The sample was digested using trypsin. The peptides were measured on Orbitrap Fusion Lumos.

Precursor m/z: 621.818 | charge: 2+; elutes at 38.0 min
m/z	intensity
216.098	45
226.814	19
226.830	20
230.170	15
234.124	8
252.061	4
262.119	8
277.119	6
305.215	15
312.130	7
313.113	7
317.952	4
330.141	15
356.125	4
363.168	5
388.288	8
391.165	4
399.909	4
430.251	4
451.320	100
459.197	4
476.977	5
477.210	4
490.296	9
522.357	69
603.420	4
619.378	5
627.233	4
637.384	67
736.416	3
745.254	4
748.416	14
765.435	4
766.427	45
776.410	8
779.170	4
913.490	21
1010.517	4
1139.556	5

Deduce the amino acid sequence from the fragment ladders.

From precursor m/z 621.818 and charge 2+, the neutral mass comes to 1241.621 Da.

In the y series, reading runs from the C-terminus and begins at water plus a proton (19.018):
y1 451.320: +432.302 = K(+304.21)
y2 522.357: +71.037 = A
y3 637.384: +115.027 = D
y4 766.427: +129.043 = E
y5 913.490: +147.063 = F
What is left from the last y ion to MH+: 329.14 = an unassigned stretch

The b series is read from the N-terminus and starts from a proton (1.007):
b2 216.098: +215.091 = a gap that fits N + T, or Q + S (order open)
b3 330.141: +114.043 = N
b4 477.210: +147.069 = F

That gives [215.091 Da]NFEDAK(+304.21); these steps do not settle the rest.

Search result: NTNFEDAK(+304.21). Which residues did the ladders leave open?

Gap 215.091 -> NT (215.091)
The peptide's calculated mass is 1241.621 Da.

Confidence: firm, 99%
Interpreted peaks: 451.320 y1, 522.357 y2, 637.384 y3, 766.427 y4, 913.490 y5, 216.098 b2, 330.141 b3, 477.210 b4, 619.378 y3-H2O, 748.416 y4-H2O, 1010.517 y6-NH3, 312.130 b3-H2O, 313.113 b3-NH3, 459.197 b4-H2O, 234.124 int(NF-CO), 262.119 int(NF), 277.119 int(FE), 363.168 int(TNF), 305.215 intact tag